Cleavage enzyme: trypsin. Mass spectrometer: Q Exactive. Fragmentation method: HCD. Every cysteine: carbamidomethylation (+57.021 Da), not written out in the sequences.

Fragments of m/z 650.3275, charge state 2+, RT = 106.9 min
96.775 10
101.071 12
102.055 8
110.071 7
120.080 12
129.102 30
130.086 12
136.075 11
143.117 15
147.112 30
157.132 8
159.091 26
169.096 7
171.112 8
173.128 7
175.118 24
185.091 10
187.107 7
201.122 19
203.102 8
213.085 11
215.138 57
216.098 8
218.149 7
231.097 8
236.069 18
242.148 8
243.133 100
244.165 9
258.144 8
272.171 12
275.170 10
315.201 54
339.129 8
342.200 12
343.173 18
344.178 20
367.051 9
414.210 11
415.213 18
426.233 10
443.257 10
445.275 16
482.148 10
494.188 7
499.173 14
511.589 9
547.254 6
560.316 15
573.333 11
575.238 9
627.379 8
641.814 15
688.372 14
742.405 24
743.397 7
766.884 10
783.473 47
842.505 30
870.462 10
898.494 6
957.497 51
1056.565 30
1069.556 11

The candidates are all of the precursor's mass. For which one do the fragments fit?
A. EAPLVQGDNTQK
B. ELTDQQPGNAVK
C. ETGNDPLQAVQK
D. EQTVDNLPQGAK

Option: C; peptide: ETGNDPLQAVQK.

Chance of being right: 99%
Assignments:
101.071 → imm Q
102.055 → a1
129.102 → y1-H2O
130.086 → y1-NH3
147.112 → y1
203.102 → a2
213.085 → b2-H2O
231.097 → b2
258.144 → y2-NH3
275.170 → y2
445.275 → y4
499.173 → b5-H2O
573.333 → y5
641.814 → precursor-NH3(2+)
783.473 → y7
898.494 → y8
1069.556 → y10
Probably mixed in: LEVSQDAIQPAK [z=2] - y2 218.149, b2 243.133, y3 315.201, b3 342.200, y4 443.257, y6 627.379, y7 742.405, y8 870.462, y9 957.497, y10 1056.565